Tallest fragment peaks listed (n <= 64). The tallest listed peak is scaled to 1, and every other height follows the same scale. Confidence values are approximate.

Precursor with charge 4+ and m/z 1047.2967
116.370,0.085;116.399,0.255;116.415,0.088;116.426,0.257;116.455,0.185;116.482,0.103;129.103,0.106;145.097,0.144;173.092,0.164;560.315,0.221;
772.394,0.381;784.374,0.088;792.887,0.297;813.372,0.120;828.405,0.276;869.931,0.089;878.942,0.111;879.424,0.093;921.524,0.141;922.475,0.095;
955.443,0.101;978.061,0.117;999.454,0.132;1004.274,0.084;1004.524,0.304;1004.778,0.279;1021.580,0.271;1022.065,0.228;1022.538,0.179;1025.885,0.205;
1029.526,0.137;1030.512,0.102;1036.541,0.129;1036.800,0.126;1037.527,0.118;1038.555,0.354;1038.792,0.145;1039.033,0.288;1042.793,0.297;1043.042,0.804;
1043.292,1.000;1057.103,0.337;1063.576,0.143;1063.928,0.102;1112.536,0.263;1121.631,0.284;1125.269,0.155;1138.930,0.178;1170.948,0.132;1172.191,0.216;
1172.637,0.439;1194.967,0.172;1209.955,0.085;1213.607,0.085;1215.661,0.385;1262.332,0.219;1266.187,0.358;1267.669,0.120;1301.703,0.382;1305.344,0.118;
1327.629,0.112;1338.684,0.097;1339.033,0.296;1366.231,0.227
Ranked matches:
#1 TATETTAHWITNKEATSTEASINIARPYVKKPDTVANR	0.90
Elemental formula: C181H293N53O61
Bonds covered: 17 of 37
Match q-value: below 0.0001
Observed mass: 4185.158 Da
Residues whose order the peaks leave open: T1-A2, T3-A7, T11-N12, S17-T18, N23-K31, P32-D33, T34-R38
Assigned peaks: 560.32 (y5+) | 772.39 (y7+) | 921.52 (y16++) | 978.06 (y17++) | 1021.58 (y18++) | 1057.10 (y19++) | 1121.63 (y20++) | 1215.66 (y22++) | 1266.19 (y23++) | 1301.70 (y24++) | 1366.23 (y25++) | 1125.27 (y30+++) | 1170.95 (y31+++) | 1338.68 (y36+++) | 1004.27 (y36++++) | 173.09 (b2+) | 813.37 (b8+) | 999.45 (b9+) | 1112.54 (b10+) | 1327.63 (b12+) | 792.89 (b14++) | 828.41 (b15++) | 878.94 (b16++) | 1138.93 (b31+++) | 784.37 (b14-NH3++) | 869.93 (b16-H2O++) | 145.10 (a2+) | 1042.79 (precursor-H2O++++) | 1043.04 (precursor-NH3++++) | 1004.52 (y36++++ 13C) | 1004.78 (y36++++ 13C2) | 1043.29 (precursor-NH3++++ 13C)

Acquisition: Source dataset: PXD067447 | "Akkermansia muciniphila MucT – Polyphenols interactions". Organism of origin: Akkermansia muciniphila ATCC BAA-835. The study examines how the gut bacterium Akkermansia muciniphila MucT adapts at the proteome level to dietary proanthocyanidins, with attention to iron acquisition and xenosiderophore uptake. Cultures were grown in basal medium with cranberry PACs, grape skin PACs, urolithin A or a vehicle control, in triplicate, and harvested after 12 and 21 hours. Sample conditions: strain: MucT (ATCC BAA-835); material: cells; medium: basal medium; treatment: vehicle control; time: 21 h. Digestion: trypsin. Run on Orbitrap Exploris 480, fragmented with HCD.